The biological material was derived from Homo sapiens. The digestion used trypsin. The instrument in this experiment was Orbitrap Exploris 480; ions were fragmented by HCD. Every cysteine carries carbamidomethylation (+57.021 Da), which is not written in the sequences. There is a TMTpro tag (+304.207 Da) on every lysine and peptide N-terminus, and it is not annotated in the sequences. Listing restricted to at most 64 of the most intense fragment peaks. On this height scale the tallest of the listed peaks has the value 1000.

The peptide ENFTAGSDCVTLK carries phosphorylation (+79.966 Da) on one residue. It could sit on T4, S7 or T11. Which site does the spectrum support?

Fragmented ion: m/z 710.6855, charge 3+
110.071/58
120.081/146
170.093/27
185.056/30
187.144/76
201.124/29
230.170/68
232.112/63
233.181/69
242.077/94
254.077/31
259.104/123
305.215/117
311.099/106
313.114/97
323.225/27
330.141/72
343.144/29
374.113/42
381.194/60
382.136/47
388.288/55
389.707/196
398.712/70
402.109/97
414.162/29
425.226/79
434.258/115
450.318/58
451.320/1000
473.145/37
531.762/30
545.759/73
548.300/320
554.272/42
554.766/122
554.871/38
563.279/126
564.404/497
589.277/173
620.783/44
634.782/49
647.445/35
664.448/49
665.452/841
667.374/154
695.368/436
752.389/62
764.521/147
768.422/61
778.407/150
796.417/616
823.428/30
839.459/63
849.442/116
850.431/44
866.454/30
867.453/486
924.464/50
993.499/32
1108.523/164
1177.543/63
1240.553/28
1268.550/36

The site of modification is S7; the peptide is ENFTAGS(+79.97)DCVTLK. Checked against b4 at 796.417 and b5 at 867.453: S7 fits, no fit for T4. The observation of y3 at 665.452 and y4 at 764.521 is consistent with S7 and inconsistent with T11.

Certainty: 0.99
Interpreted peaks:
120.081 immonium F
201.124 internal VT
305.215 tag ion
434.258 b1
451.320 y1
548.300 b2
564.404 y2
647.445 y3-H2O
665.452 y3
667.374 a3
695.368 b3
764.521 y4
768.422 a4
778.407 b4-H2O
796.417 b4
839.459 a5
849.442 b5-H2O
850.431 b5-NH3
867.453 b5
993.499 b7-H3PO4
1108.523 b8-H3PO4
1268.550 b9-H3PO4